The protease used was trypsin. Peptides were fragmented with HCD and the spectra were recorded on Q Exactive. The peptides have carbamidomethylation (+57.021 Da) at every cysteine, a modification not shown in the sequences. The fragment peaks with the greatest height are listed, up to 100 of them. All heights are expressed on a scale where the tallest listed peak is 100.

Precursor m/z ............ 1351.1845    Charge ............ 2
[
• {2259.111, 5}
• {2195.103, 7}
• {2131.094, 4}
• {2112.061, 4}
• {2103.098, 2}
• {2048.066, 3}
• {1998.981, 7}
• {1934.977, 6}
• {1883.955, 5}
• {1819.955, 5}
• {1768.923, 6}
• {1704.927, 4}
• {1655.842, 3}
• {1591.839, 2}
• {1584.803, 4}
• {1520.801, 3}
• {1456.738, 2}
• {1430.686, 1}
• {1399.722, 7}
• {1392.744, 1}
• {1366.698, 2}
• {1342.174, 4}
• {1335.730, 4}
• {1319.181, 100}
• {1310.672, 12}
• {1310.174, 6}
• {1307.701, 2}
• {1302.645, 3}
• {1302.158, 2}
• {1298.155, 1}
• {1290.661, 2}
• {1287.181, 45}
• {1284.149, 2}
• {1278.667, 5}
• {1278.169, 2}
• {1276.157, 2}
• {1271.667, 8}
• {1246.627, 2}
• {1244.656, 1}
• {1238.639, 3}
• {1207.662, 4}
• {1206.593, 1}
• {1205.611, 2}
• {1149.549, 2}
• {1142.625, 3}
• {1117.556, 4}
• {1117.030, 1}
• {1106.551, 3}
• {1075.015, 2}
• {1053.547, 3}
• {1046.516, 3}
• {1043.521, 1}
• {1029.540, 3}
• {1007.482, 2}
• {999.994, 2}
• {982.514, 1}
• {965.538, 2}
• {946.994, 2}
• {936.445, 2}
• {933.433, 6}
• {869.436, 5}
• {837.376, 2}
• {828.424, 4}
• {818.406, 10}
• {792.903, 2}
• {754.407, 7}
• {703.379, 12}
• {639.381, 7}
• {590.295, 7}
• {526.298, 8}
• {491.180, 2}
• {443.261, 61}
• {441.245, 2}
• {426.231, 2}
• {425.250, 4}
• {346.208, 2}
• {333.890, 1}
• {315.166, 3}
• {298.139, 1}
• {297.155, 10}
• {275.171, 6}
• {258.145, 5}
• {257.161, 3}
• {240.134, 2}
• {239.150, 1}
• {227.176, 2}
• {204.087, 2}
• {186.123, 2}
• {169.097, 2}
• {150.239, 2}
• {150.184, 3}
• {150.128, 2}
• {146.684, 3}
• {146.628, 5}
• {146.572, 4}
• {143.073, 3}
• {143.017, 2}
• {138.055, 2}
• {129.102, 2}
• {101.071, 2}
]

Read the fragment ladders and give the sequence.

With a charge of 2+, the precursor at m/z 1351.1845 amounts to 2700.354 Da as a neutral molecule.

Reading from the C-terminal end, the y series starts at water plus a proton (19.018):
y2 275.171: +256.153 = possibly K + Q
y3 346.208: +71.037 = A
y4 443.261: +97.053 = P
y5 590.295: +147.034 = M(+15.99)
y6 703.379: +113.084 = L/I
y7 818.406: +115.027 = D
y8 933.433: +115.027 = D
y9 1046.516: +113.083 = L/I
y10 1117.556: +71.040 = A
y12 1302.645: +185.089 = possibly A + N, or G + Q
y13 1430.686: +128.041 = Q
End of the y ladder to MH+: 1270.68 = a gap, not read here

Reading the b ions from the N-terminus, with a proton (1.007) as the start:
b2 227.176: +226.169 = tentatively L/I + L/I
b(n) 1029.540: +802.364 = a gap, not read here
b(n) 1142.625: +113.085 = L/I
b(n) 1271.667: +129.042 = E
b(n) 1399.722: +128.055 = Q
b(n) 1456.738: +57.016 = G
b(n) 1584.803: +128.065 = Q
b(n) 1655.842: +71.039 = A
b(n) 1768.923: +113.081 = L/I
b(n) 1883.955: +115.032 = D
b(n) 1998.981: +115.026 = D
b(n) 2112.061: +113.080 = L/I
b(n) 2259.111: +147.050 = M(+15.99)

Sequence with mass gaps: <226.169><802.364>LEQGQALDDLM(ox)PA<256.153>. L stands for leucine or isoleucine, which have the same mass.

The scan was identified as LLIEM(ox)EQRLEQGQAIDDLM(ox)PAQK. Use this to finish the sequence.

LL accounts for the 226.169 gap (calc. 226.168).
IEM(ox)EQR accounts for the 802.364 gap (calc. 802.364).
QK accounts for the 256.153 gap (calc. 256.154).
The peptide's calculated mass is 2700.346 Da.

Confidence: 99%
Ion assignments:
m/z 101.071: Q immonium
m/z 129.102: y1-H2O
m/z 227.176: b2
m/z 257.161: y2-H2O
m/z 258.145: y2-NH3
m/z 275.171: y2
m/z 297.155: int(PAQ)
m/z 346.208: y3
m/z 425.250: y4-H2O
m/z 426.231: y4-NH3
m/z 443.261: y4
m/z 491.180: int(DDLM(ox))
m/z 526.298: y5-CH4SO
m/z 590.295: y5
m/z 639.381: y6-CH4SO
m/z 703.379: y6
m/z 754.407: y7-CH4SO
m/z 792.903: b13++
m/z 818.406: y7
m/z 828.424: b14++
m/z 869.436: y8-CH4SO
m/z 933.433: y8
m/z 965.538: b8-CH4SO
m/z 982.514: y9-CH4SO
m/z 999.994: b17++
m/z 1029.540: b8
m/z 1043.521: y18++
m/z 1046.516: y9
m/z 1117.030: y19++
m/z 1117.556: y10
m/z 1142.625: b9
m/z 1207.662: b10-CH4SO
m/z 1238.639: y12-CH4SO
m/z 1271.667: b10
m/z 1302.645: y12
m/z 1319.181: precursor-CH4SO++
m/z 1335.730: b11-CH4SO
m/z 1342.174: precursor-H2O++
m/z 1366.698: y13-CH4SO
m/z 1392.744: b12-CH4SO
m/z 1399.722: b11
m/z 1430.686: y13
m/z 1456.738: b12
m/z 1520.801: b13-CH4SO
m/z 1584.803: b13
m/z 1591.839: b14-CH4SO
m/z 1655.842: b14
m/z 1704.927: b15-CH4SO
m/z 1768.923: b15
m/z 1819.955: b16-CH4SO
m/z 1883.955: b16
m/z 1934.977: b17-CH4SO
m/z 1998.981: b17
m/z 2048.066: b18-CH4SO
m/z 2112.061: b18
m/z 2195.103: b19-CH4SO
m/z 2259.111: b19